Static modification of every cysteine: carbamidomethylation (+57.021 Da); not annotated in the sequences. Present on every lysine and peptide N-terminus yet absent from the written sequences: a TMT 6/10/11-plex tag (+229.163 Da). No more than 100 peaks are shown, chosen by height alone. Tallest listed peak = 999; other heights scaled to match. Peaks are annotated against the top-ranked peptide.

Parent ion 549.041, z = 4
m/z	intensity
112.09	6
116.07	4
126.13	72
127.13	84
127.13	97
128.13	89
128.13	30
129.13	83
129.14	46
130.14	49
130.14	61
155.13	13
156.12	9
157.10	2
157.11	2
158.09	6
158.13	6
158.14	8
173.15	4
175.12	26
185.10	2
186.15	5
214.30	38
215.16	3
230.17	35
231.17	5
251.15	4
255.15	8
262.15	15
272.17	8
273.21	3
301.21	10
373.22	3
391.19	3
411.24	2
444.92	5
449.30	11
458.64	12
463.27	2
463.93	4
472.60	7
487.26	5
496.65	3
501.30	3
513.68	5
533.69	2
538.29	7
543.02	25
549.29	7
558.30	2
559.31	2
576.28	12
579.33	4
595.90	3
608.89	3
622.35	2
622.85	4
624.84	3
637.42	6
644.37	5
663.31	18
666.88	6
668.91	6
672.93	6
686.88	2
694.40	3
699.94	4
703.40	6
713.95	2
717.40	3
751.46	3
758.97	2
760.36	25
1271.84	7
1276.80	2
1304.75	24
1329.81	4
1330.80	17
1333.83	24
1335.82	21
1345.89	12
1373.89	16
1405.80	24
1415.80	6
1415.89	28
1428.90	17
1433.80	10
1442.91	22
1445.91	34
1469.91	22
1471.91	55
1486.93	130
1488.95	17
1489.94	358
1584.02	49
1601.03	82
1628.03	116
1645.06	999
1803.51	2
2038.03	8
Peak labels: 175.12 [y1], 262.15 [y2], 391.19 [y3], 576.28 [y5], 663.31 [y6], 760.36 [y7], 501.30 [b2], 251.15 [b2²⁺], 373.22 [b5³⁺], 666.88 [b8²⁺], 444.92 [b8³⁺], 1433.80 [b9], 717.40 [b9²⁺], 157.11 [y1-H2O], 158.09 [y1-NH3], 579.33 [b6-NH3²⁺], 622.35 [b7-H2O²⁺], 622.85 [b7-NH3²⁺], 1405.80 [a9], 112.09 [imm R-NH3], 230.17 [whole tag], 126.13 [reporter], 127.13 [reporter], 127.13 [reporter], 128.13 [reporter], 128.13 [reporter], 129.13 [reporter], 129.14 [reporter], 130.14 [reporter], 130.14 [reporter], 231.17 [whole tag iso1]
Peptide call: RDCVKGSATPSGQESR - 90%
Modified residues: only the fixed ones | Bonds covered: 9 of 15 | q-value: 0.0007 | Source protein: Chromobox protein homolog 2 (CBX2, Q14781) | Species: Homo sapiens | Observed mass: 2192.135 Da | Order taken from the database: R1-D2, C3-K5, G6-A8, G12-Q13

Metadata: organism=Homo sapiens. Recorded for this sample: strain: iPSC line with NKX2-1 GFP and SFTPC tdTomato reporters; material: iPSC-derived alveolar epithelial type 2 cells; genotype: doxycycline-inducible KRAS G12D in AAVS1; extract: whole proteome; tmt mix: doxycycline vs vehicle. The protease used was trypsin. MS used: Q Exactive HF-X. Fragments with a clear isotope pattern were recalculated as singly charged ions.